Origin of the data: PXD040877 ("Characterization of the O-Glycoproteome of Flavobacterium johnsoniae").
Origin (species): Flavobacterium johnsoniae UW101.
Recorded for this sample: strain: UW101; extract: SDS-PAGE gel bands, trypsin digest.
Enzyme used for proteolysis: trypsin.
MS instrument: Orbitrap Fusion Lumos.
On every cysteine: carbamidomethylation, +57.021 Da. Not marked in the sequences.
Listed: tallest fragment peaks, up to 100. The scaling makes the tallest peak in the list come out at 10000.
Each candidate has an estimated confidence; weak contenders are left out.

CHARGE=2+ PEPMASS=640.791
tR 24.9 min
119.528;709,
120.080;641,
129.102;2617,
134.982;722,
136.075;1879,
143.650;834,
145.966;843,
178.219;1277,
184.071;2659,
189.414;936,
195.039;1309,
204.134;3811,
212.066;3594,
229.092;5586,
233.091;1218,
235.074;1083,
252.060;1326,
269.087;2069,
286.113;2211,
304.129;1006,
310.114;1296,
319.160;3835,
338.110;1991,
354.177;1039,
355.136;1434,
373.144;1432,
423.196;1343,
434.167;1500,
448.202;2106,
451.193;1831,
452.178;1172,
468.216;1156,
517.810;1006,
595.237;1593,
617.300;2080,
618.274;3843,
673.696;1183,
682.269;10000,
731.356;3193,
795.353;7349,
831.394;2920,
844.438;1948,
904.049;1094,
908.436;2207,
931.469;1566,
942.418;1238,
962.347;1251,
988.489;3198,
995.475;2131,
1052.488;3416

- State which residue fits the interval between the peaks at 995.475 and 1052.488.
  Delta = 57.013; match: glycine (G) (residue mass 57.021).

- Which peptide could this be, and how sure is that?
  NNGSLISM(+15.99)EN(+0.98)GK, 99%

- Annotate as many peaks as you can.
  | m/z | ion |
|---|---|
| 204.134 | y2 |
| 319.160 | y3 |
| 448.202 | y4 |
| 595.237 | y5 |
| 682.269 | y6 |
| 795.353 | y7 |
| 908.436 | y8 |
| 995.475 | y9 |
| 1052.488 | y10 |
| 229.092 | b2 |
| 286.113 | b3 |
| 373.144 | b4 |
| 129.102 | y1-H2O |
| 618.274 | y6-CH4SO |
| 731.356 | y7-CH4SO |
| 844.438 | y8-CH4SO |
| 931.469 | y9-CH4SO |
| 988.489 | y10-CH4SO |
| 212.066 | b2-NH3 |
| 269.087 | b3-NH3 |
| 355.136 | b4-H2O |
| 468.216 | b5-H2O |
| 235.074 | int(SM(+15.99)) |

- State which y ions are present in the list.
  y2, y3, y4, y5, y6, y7, y8, y9 and y10.

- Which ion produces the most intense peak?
  At m/z 682.269 the ion is y6, which denotes the last 6 residues (SMENGK), charge 1+.

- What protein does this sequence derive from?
  Large ribosomal subunit assembly factor BipA (bipA, A5FA32), residues 480 to 491.

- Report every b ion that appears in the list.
  b2, b3 and b4.